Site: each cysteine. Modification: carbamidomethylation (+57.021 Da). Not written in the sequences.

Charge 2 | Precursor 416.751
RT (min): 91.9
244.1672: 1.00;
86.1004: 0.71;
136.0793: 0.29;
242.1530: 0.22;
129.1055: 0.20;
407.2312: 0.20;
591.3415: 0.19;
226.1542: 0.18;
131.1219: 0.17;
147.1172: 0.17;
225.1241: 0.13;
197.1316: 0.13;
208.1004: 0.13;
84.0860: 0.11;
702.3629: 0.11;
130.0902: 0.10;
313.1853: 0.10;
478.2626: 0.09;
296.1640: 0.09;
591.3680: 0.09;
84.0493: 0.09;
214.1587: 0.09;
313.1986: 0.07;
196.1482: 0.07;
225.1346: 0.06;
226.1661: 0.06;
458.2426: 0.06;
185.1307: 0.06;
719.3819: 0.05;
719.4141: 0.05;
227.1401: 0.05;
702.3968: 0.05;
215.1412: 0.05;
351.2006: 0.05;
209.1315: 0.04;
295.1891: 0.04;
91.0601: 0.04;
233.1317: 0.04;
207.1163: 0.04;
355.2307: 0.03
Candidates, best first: {"LQLAYPK": "very strong"}
Molecular formula: C40H65N9O10 | Theoretical neutral mass: 831.4854 Da | Share of listed intensity explained: 47% | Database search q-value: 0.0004 | Measured neutral mass: 831.487 Da
Identified fragments:
136.0793 → imm(Y)
214.1587 → a2
225.1241 → b2-NH3
226.1542 → y2-H2O
227.1401 → y2-NH3
242.1530 → b2
244.1672 → y2
355.2307 → b3
407.2312 → y3
478.2626 → y4
591.3415 → y5
702.3968 → y6-NH3
719.4141 → y6

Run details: Protein cleavage by trypsin.